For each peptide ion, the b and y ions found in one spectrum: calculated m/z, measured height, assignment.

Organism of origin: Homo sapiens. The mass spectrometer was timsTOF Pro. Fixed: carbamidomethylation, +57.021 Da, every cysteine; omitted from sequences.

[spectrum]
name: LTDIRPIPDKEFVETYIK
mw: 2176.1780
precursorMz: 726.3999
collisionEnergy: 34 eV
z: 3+
260.197,329 [y2]
330.166,88 [b3]
376.713,341 [y6^2]
405.248,261 [b7^2]
423.260,233 [y3]
524.308,478 [y4]
575.335,209 [b10^2]
578.816,1000 [y9^2]
599.351,313 [b5]
636.330,646 [y10^2]
639.856,892 [b11^2]
653.350,293 [y5]
684.856,422 [y11^2]
696.404,181 [b6]
713.390,301 [b12^2]
741.398,221 [y12^2]
752.419,458 [y6]
762.925,285 [b13^2]
789.924,265 [y13^2]
809.488,819 [b7]
827.446,225 [b14^2]
867.975,201 [y14^2]
877.970,233 [b15^2]
899.487,594 [y7]
924.517,241 [y15^2]
959.501,522 [b16^2]
982.030,133 [y16^2]
1016.044,237 [b17^2]
1021.568,261 [b9]
1028.530,345 [y8]
1032.554,434 [y17^2]
1149.663,137 [b10]
1156.625,161 [y9]
1271.652,44 [y10]
1368.705,153 [y11]

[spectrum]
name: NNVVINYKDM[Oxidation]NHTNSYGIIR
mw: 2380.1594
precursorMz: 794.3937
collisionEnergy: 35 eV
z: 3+
229.093,390 [b2]
328.162,1000 [b3]
427.230,571 [b4]
458.309,122 [y4]
530.775,244 [b9^2]
530.780,346 [y9^2]
540.314,312 [b5]
621.372,49 [y5]
654.357,273 [b6]
661.314,371 [b11^2]
661.320,468 [y11^2]
708.404,332 [y6]
729.843,668 [b12^2]
780.367,224 [b13^2]
782.880,224 [y13^2]
817.420,127 [b7]
822.447,371 [y7]
837.389,342 [b14^2]
864.412,278 [y14^2]
921.434,683 [y15^2]
923.495,273 [y8]
977.976,346 [y16^2]
1027.510,498 [y17^2]
1060.542,122 [b9]
1077.044,268 [y18^2]
1134.066,600 [y19^2]
1174.596,59 [y10]
1436.659,107 [y12]

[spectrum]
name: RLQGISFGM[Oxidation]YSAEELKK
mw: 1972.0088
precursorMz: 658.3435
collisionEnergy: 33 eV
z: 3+
270.192,219 [b2]
275.208,369 [y2]
388.292,286 [y3]
398.251,252 [b3]
402.727,311 [y7^2]
430.243,733 [b8^2]
455.272,267 [b4]
484.258,413 [y8^2]
503.761,286 [b9^2]
517.334,252 [y4]
557.776,262 [y9^2]
568.357,350 [b5]
585.292,495 [b10^2]
586.287,248 [y10^2]
646.377,204 [y5]
655.389,1000 [b6]
659.821,257 [y11^2]
703.337,277 [y12^2]
717.414,490 [y6]
802.457,374 [b7]
804.446,762 [y7]
859.478,646 [b8]
967.509,291 [y8]
1006.514,325 [b9]
1114.545,291 [y9]
1171.566,102 [y10]